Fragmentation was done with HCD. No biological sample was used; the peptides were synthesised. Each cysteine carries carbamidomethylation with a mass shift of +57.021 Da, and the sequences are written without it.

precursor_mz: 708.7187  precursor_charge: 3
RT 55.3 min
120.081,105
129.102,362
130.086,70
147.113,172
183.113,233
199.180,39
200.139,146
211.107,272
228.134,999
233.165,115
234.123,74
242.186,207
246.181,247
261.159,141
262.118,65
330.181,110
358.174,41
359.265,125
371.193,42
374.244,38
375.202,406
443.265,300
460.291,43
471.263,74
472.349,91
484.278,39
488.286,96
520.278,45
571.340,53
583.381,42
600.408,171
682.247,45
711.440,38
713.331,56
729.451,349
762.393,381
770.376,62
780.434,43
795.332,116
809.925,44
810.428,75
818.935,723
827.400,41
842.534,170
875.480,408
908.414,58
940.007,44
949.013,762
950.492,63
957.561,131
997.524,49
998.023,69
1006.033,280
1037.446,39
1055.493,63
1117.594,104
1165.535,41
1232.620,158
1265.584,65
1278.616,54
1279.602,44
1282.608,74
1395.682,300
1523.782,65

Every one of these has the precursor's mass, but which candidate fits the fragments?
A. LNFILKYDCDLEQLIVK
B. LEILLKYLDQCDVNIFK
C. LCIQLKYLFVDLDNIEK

Result: A, LNFILKYDCDLEQLIVK.

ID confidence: firm
Explained peaks:
- immonium F, 120.08
- y1-H2O, 129.10
- y1-NH3, 130.09
- y1, 147.11
- a2, 200.14
- b2-NH3, 211.11
- b2, 228.13
- FI-CO internal, 233.17
- NF-CO internal, 234.12
- LK internal, 242.19
- y2, 246.18
- FI internal, 261.16
- NF internal, 262.12
- b3-NH3, 358.17
- y3, 359.27
- LEQ internal, 371.19
- FIL internal, 374.24
- b3, 375.20
- a4, 460.29
- b4-NH3, 471.26
- y4, 472.35
- LEQL internal, 484.28
- b4, 488.29
- LKYD internal, 520.28
- y5-NH3, 583.38
- y5, 600.41
- y6-H2O, 711.44
- y6, 729.45
- y12++, 762.39
- y13-H2O++, 809.93
- y13-NH3++, 810.43
- y13++, 818.94
- y7, 842.53
- y14++, 875.48
- y15-H2O++, 940.01
- y15++, 949.01
- y8, 957.56
- y16-NH3++, 997.52
- y16-NH3++ M+1, 998.02
- y16++, 1006.03
- y9, 1117.59
- y10, 1232.62
- b10-NH3, 1265.58
- b10, 1282.61
- y12, 1523.78